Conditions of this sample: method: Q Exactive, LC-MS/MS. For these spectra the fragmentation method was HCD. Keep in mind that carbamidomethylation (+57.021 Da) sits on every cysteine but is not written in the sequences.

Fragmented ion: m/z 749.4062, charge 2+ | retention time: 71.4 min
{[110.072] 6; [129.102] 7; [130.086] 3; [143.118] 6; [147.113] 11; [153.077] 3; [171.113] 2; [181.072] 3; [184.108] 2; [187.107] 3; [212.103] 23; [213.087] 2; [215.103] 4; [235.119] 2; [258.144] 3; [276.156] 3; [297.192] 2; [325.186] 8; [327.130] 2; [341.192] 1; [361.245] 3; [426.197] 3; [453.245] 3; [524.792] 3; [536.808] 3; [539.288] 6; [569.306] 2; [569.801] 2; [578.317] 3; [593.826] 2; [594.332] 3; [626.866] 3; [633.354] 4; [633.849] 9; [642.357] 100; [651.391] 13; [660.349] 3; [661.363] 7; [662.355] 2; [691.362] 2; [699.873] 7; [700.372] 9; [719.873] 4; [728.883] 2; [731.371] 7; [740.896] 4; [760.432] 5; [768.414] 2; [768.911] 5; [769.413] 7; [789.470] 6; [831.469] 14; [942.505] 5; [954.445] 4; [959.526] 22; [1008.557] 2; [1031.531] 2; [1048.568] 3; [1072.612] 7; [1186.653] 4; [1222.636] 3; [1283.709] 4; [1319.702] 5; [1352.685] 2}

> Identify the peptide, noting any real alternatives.
VDPNIQAVRTQEK (99%)

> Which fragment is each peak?
y1-H2O at 129.102, y1-NH3 at 130.086, internal AV-CO at 143.118, y1 at 147.113, internal AV at 171.113, internal PN-CO at 184.108, a2 at 187.107, internal PN at 212.103, internal DP at 213.087, b2 at 215.103, y2-H2O at 258.144, y2 at 276.156, internal PNI at 325.186, internal DPN at 327.130, b4 at 426.197, internal PNIQ at 453.245, y9²⁺ at 536.808, y10²⁺ at 593.826, y10²⁺ iso1 at 594.332, y11-H2O²⁺ at 633.354, y11-NH3²⁺ at 633.849, y11²⁺ at 642.357, y5 at 661.363, y12-NH3²⁺ at 691.362, y12²⁺ at 699.873, y12²⁺ iso1 at 700.372, precursor-NH3²⁺ at 740.896, y6 at 760.432, y7 at 831.469, y8-NH3 at 942.505, y8 at 959.526, y9 at 1072.612, y10 at 1186.653, y11 at 1283.709

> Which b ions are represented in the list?
b2 and b4.